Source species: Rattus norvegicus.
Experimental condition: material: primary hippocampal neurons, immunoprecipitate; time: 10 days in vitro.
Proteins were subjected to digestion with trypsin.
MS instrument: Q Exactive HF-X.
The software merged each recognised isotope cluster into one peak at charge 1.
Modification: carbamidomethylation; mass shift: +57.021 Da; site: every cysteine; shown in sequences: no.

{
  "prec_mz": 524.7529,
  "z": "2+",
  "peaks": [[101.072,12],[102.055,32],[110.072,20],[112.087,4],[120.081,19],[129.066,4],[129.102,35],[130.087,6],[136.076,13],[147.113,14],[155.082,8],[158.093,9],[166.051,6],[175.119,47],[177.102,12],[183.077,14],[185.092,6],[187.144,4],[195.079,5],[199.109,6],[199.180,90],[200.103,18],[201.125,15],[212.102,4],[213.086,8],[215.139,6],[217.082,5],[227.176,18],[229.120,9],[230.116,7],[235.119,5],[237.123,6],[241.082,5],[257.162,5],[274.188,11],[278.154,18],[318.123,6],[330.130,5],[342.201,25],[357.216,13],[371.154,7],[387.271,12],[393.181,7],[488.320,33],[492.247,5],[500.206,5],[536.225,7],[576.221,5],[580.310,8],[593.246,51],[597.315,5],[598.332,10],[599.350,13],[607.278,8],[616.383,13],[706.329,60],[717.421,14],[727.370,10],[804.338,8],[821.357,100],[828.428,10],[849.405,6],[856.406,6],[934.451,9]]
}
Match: AQELDVDMK (fairly confident, 90%)
Chemical formula: C43H73N11O17S | Theoretical neutral mass: 1047.4907 Da | Precursor mass error: +0.6 ppm | Intensity explained: 18% | Bond coverage: 6 of 8 | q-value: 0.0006 | Protein match: NADH dehydrogenase [ubiquinone] iron-sulfur protein 8, mitochondrial (Ndufs8, A0A8I6AL00) | Taxon: Rattus norvegicus | Measured neutral mass: 1047.491 Da
Fragment matches:
mz,ion
101.07,Q immonium
102.06,E immonium
129.10,y(1)-H2O
130.09,y(1)-NH3
147.11,y(1)
183.08,b(2)-NH3
200.10,b(2)
278.15,y(2)
393.18,y(3)
492.25,y(4)
607.28,y(5)
849.41,y(7)